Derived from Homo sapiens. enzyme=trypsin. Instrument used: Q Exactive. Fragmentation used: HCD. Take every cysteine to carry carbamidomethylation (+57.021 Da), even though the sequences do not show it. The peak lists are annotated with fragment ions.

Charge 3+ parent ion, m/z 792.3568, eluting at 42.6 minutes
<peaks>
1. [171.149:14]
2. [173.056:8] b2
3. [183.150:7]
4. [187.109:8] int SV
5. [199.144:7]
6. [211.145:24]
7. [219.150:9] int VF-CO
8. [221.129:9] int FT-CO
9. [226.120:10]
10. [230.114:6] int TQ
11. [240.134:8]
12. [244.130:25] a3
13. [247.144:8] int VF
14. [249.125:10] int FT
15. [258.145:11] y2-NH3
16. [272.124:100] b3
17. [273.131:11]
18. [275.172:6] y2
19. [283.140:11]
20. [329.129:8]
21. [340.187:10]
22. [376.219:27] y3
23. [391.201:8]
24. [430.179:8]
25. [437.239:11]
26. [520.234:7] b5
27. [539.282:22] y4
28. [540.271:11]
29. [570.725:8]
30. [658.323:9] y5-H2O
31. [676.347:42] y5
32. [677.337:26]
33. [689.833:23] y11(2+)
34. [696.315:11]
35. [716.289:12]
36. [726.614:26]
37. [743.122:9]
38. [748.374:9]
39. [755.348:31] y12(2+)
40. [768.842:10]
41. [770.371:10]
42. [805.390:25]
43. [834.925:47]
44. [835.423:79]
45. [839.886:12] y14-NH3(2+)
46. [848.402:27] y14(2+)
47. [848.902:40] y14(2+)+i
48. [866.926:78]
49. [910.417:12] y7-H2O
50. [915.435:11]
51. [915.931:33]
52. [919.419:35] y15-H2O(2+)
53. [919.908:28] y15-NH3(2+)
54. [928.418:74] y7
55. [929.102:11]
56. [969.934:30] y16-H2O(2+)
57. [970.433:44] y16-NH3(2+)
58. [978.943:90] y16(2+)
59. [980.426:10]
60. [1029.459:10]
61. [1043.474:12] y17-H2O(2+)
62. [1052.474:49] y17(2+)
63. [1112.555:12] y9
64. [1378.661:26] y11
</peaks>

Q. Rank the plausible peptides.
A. GDVFTCSVMHEALHN[Deamidated]HYTQK (confidence 95%)